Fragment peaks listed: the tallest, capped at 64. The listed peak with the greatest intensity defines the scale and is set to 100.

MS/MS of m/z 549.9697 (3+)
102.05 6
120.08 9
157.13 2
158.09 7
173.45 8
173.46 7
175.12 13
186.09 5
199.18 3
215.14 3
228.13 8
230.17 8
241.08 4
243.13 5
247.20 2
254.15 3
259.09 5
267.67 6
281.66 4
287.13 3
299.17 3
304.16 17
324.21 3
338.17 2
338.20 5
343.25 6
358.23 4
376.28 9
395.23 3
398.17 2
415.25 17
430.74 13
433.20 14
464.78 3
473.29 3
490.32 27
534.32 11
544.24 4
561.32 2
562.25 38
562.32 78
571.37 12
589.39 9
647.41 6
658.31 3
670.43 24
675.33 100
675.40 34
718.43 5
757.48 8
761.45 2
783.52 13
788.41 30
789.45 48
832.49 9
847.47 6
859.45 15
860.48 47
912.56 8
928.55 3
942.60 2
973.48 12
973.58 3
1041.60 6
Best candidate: [TMT6plex]-QGFINAIIEEER - 99%
Modifications: a TMT 6/10/11-plex tag on the N-terminus; Elemental formula: C70[13C]4H119N18[15N]O23; Monoisotopic mass: 1646.8831 Da; Matched intensity: 72%; Bonds covered: 11 of 11; Organism: Homo sapiens; Precursor neutral mass: 1646.887 Da; Order not shown by the fragments: none
Marked peaks:
102.05 6 immonium E
120.08 9 immonium F
157.13 2 ?
158.09 7 y1-NH3
173.45 8 ?
173.46 7 ?
175.12 13 y1
186.09 5 internal-NA
199.18 3 ?
215.14 3 internal-IE-CO
228.13 8 internal-IN
230.17 8 tag ion
241.08 4 internal-EE-H2O
243.13 5 internal-IE
247.20 2 ?
254.15 3 ?
259.09 5 internal-EE
267.67 6 ?
281.66 4 ?
287.13 3 y2-NH3
299.17 3 internal-INA
304.16 17 y2
324.21 3 ?
338.17 2 y5++
338.20 5 ?
343.25 6 ?
358.23 4 b1
376.28 9 ?
395.23 3 ?
398.17 2 ?
415.25 17 b2
430.74 13 ?
433.20 14 y3
464.78 3 ?
473.29 3 ?
490.32 27 ?
534.32 11 a3
544.24 4 y4-H2O
561.32 2 ?
562.25 38 y4
562.32 78 b3
571.37 12 ?
589.39 9 ?
647.41 6 a4
658.31 3 y5-NH3
670.43 24 ?
675.33 100 y5
675.40 34 b4
718.43 5 ?
757.48 8 ?
761.45 2 a5
783.52 13 ?
788.41 30 y6
789.45 48 b5
832.49 9 a6
847.47 6 ?
859.45 15 y7
860.48 47 b6
912.56 8 ?
928.55 3 ?
942.60 2 ?
973.48 12 ?
973.58 3 b7
1041.60 6 ?

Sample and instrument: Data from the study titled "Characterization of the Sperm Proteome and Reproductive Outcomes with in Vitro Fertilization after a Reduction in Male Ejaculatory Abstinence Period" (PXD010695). Organism: Homo sapiens. The sample: material: sperm from semen; clinical group: normal. Digestion of the proteins employed trypsin. Spectra were recorded on Orbitrap Fusion using HCD fragmentation.